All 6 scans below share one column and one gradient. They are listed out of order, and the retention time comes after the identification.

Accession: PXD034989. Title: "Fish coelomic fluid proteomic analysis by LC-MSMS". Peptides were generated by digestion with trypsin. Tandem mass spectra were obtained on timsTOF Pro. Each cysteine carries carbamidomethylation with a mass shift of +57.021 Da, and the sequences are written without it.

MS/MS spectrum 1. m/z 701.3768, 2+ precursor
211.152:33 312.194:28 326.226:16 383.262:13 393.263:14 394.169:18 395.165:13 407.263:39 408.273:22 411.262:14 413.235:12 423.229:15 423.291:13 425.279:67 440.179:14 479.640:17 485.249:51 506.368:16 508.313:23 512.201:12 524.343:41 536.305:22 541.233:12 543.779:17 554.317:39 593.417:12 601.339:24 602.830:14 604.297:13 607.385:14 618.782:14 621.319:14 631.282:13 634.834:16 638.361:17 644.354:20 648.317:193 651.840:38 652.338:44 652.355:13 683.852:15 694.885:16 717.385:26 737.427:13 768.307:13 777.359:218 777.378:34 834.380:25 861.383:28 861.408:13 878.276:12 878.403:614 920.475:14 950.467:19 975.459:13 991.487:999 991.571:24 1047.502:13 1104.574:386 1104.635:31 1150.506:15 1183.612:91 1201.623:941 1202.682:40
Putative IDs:
- VTPILTEYFYR (0.99)
Peaks accounted for: y7 (991.487), y9 (1201.623), y6 (878.403), y8 (1104.574), y5 (777.359), y4 (648.317), y9-H2O (1183.612), int(TPIL) (425.279), y3 (485.249), y10++ isotope (652.338), b5 (524.343), int(PILTE) (554.317), y10++ (651.840), int(TPI) (312.194), y6-NH3 (861.383), int(PILTEY) (717.385), y8-H2O++ (543.779), b4 (411.262), int(EYF) (440.179), b6-H2O (607.385), y4-NH3 (631.282), a4 (383.262), int(TEYF) (541.233)
Eluted at 76.5 min

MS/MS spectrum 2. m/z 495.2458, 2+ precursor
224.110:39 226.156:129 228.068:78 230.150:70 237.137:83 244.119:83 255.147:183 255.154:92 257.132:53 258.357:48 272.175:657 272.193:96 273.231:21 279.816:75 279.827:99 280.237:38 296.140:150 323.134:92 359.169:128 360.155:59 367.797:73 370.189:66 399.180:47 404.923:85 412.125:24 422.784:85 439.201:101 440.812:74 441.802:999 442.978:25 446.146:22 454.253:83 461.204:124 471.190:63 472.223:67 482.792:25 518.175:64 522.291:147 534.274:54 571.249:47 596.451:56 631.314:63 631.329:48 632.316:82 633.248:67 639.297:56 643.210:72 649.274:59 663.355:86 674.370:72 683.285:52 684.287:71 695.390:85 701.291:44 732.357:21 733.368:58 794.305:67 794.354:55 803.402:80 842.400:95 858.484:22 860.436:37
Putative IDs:
- WATPFDPR (0.99)
Peaks accounted for: y2 (272.175), y2-NH3 (255.147), b3 (359.169), int(TPFD) (461.204), y7 (803.402), y5 (631.314), int(PFD) (360.155), y4 (534.274), y6 (732.357)
Eluted at 52.1 min

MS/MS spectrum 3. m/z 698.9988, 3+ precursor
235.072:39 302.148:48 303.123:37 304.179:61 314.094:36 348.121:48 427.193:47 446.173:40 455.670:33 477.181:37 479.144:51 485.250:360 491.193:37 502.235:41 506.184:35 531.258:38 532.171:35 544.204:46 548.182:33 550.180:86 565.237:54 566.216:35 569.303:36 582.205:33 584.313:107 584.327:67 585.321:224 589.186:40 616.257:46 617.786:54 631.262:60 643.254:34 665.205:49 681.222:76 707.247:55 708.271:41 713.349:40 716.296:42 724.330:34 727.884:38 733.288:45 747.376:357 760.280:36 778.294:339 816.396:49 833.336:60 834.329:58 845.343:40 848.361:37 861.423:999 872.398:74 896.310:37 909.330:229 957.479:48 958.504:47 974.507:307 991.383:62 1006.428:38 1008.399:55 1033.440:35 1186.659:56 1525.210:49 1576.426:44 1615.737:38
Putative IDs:
- DLDSEM[Oxidation]AMVLINYVYFR (0.99)
Peaks accounted for: y6 (861.423), y3 (485.250), y5 (747.376), b7 (778.294), y7 (974.507), b8 (909.330), y9-NH3++ (585.321), y4 (584.313), y9 (1186.659), b9 (1008.399), b6 (707.247), int(DSEM[Oxidation]) (479.144), y7-NH3 (957.479), int(EM[Oxidation]A) (348.121), b7-H2O (760.280), b6-CH4SO (643.254)
Eluted at 96.9 min

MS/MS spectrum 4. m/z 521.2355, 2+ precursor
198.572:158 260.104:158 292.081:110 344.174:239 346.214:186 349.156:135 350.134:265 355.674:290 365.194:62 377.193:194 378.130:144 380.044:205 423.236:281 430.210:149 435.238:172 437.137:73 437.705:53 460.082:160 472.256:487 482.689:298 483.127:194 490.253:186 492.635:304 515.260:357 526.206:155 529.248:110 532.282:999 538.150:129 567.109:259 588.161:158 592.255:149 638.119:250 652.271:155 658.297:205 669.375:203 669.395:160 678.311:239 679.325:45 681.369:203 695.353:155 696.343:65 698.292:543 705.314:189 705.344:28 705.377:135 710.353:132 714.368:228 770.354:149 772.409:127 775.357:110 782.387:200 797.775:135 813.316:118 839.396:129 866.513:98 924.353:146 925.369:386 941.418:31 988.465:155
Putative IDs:
- SDGSYPPYR (0.99)
Peaks accounted for: y4 (532.282), y4-NH3 (515.260), y6 (782.387), y3 (435.238), y5 (695.353), y7 (839.396)
Eluted at 18.0 min

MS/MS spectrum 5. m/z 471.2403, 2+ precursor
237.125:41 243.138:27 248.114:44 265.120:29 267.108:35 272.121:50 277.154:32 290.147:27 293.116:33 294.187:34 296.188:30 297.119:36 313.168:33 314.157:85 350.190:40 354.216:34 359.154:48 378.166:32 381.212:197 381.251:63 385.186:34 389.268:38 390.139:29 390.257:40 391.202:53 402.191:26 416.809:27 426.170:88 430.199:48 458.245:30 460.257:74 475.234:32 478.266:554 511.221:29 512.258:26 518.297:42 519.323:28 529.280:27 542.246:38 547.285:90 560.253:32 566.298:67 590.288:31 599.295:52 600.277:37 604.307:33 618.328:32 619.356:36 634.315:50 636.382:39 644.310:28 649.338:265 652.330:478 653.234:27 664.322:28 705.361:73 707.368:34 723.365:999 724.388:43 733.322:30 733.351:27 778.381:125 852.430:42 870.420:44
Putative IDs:
- AFASSPSFK (0.99)
Peaks accounted for: y7 (723.365), y4 (478.266), y6 (652.330), y3 (381.212), y5-H2O (547.285), y4-H2O (460.257), y7-H2O (705.361), y6-H2O (634.315), int(SSPS) (359.154), y8 (870.420), y8-H2O (852.430), y2 (294.187), y2-NH3 (277.154), b3 (290.147)
Eluted at 28.4 min

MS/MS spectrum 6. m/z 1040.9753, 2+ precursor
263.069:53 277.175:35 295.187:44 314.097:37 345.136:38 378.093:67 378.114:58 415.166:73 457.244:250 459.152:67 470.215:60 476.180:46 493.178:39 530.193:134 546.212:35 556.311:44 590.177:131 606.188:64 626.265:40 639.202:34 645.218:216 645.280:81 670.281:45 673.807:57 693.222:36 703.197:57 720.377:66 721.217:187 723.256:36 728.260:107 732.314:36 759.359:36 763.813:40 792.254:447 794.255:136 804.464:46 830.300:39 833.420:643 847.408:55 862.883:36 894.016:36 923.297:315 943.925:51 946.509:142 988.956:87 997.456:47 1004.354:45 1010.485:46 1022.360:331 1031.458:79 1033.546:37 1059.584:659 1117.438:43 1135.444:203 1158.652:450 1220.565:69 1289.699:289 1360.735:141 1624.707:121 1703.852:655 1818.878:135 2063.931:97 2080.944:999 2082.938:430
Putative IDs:
- DM[Oxidation]DPDMAMVLINYVYFK (0.99)
Peaks accounted for: parent (2080.944), y8 (1059.584), y14 (1703.852), y6 (833.420), y9 (1158.652), b7 (792.254), b9 (1022.360), b8 (923.297), y10 (1289.699), y3 (457.244), b10 (1135.444), b6 (721.217), y7 (946.509), y11 (1360.735), y15 (1818.878), b5 (590.177), b14 (1624.707), int(PDMA) (415.166), int(DPDM) (459.152), b3 (378.093), b6-H2O (703.197), b2 (263.069), b9-H2O (1004.354), y4 (556.311), b10-H2O (1117.438), b3-CH4SO (314.097), a6 (693.222)
Eluted at 98.5 min